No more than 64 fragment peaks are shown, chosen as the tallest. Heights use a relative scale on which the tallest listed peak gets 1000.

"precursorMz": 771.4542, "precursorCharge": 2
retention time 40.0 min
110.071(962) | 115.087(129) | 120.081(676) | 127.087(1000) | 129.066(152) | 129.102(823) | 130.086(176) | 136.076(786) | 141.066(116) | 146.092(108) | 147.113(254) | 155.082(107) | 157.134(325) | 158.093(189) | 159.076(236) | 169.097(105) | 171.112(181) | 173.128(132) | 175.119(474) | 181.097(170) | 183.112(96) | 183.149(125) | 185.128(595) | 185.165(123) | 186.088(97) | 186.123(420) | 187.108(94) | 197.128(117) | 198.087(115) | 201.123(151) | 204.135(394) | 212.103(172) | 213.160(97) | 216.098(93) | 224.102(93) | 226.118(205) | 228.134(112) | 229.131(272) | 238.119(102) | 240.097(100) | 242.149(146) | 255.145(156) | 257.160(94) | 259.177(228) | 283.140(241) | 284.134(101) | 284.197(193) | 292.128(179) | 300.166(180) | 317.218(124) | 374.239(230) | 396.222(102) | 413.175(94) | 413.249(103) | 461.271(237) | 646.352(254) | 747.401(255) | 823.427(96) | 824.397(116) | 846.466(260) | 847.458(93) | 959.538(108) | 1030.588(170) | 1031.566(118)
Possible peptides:
#1 LAGK(+43.01)VAIVTGGASGIGK (confidence 90%)
PTMs: carbamylation on K4
Elemental formula: C67H120N20O21
Matched intensity: 40%
Cleavages seen: 12 of 16
Measured neutral mass: 1540.894 Da
Residues whose order the peaks leave open: L1-A2, A6-I7, G10-A12
Fragment annotation: 129.102 is y1-H2O; 185.128 is b2; 186.123 is y2-H2O; 204.135 is y2; 157.134 is a2; 846.466 is y10; 747.401 is y9; 646.352 is y8; 147.113 is y1; 461.271 is y5; 374.239 is y4; 284.197 is internal VAI; 300.166 is internal AGK(+43.01); 130.086 is y1-NH3; 1030.588 is y12; 242.149 is b3; 317.218 is y3; 198.087 is internal TGG-H2O; 228.134 is internal GIG; 413.249 is b4; 396.222 is b4-NH3; 186.088 is internal GGA; 187.108 is y2-NH3; 216.098 is internal TGG

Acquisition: Proteolysis: trypsin. Fragment ions were generated by HCD.